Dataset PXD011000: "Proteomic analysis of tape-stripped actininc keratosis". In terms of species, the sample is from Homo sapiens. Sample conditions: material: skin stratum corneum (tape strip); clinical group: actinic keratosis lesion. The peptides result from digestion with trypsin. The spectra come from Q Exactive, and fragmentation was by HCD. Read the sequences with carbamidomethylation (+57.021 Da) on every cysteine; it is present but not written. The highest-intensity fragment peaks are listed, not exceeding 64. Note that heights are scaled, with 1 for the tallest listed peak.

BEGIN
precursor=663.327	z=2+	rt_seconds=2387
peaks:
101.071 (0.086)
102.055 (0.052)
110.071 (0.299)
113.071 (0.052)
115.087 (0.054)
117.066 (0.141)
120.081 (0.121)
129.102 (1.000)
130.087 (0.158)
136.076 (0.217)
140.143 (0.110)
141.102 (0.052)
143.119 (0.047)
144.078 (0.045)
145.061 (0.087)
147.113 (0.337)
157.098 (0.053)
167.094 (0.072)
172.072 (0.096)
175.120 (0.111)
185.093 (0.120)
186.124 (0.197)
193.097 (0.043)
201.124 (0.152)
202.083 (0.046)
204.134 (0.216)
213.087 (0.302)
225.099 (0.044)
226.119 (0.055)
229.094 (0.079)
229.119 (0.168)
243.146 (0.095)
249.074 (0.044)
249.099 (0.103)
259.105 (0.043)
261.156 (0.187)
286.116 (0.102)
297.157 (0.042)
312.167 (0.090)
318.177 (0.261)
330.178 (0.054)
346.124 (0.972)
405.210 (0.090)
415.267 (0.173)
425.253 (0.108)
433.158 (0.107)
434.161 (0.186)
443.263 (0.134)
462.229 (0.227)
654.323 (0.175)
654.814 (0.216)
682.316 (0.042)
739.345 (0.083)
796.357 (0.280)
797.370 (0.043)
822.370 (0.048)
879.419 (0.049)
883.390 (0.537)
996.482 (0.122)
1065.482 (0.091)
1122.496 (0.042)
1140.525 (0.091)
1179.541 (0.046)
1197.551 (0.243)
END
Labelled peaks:
117.066,GS-CO internal
129.102,y1-H2O
130.087,y1-NH3
136.076,imm. Y
145.061,GS internal
147.113,y1
172.072,GGG internal
186.124,b2
201.124,SI internal
202.083,GGS internal
204.134,y2
226.119,b3-NH3
243.146,b3
259.105,SGGG internal
261.156,y3
312.167,b4-H2O
318.177,y4
330.178,b4
405.210,y5
415.267,a5
425.253,b5-H2O
443.263,b5
462.229,y6
654.323,parent-H2O++
654.814,parent-NH3++
682.316,y8
739.345,y9
796.357,y10
883.390,y11
996.482,y12
1140.525,y14
1179.541,b15
1197.551,y15
Candidate: KGGSISGGGYGSGGGK 99%
Mods: none; Explained intensity: 62%; Backbone bonds with an ion: 14 of 15; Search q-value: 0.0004; Neutral mass: 1324.639 Da; Peptide ends: one end was not made by the enzyme; Residues whose order the peaks leave open: G9-Y10